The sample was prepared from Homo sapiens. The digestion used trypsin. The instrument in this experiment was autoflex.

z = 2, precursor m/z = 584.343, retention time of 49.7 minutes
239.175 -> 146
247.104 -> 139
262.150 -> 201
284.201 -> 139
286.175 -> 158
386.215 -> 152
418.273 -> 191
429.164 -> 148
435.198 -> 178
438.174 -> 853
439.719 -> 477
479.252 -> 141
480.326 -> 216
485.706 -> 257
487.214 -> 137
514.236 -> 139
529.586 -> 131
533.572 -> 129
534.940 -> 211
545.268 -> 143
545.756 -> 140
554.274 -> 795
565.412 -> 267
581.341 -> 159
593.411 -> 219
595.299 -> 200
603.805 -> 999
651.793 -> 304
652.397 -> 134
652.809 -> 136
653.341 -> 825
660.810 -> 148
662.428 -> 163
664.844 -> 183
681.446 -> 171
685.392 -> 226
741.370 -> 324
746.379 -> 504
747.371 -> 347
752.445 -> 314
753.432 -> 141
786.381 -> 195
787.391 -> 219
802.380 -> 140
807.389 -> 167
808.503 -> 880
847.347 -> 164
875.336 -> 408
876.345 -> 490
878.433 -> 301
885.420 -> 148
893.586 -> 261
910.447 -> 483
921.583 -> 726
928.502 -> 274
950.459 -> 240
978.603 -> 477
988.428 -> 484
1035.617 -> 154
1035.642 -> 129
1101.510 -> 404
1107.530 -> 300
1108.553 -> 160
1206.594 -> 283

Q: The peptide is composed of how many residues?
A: The peptide is 11 residues long.

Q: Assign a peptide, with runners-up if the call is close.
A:
1. LRPLLSQLGGN (99%)

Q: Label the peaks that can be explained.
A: 808.503 [b7]; 921.583 [b8]; 978.603 [b9]; 565.412 [a5]; 893.586 [a8]; 593.411 [b5]; 480.326 [b4]; 662.428 [b6-H2O]; 247.104 [y3]; 1035.642 [b10]

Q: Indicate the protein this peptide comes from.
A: Rho guanine nucleotide exchange factor 1 (ARHGEF1, Q92888), residues 894 to 904.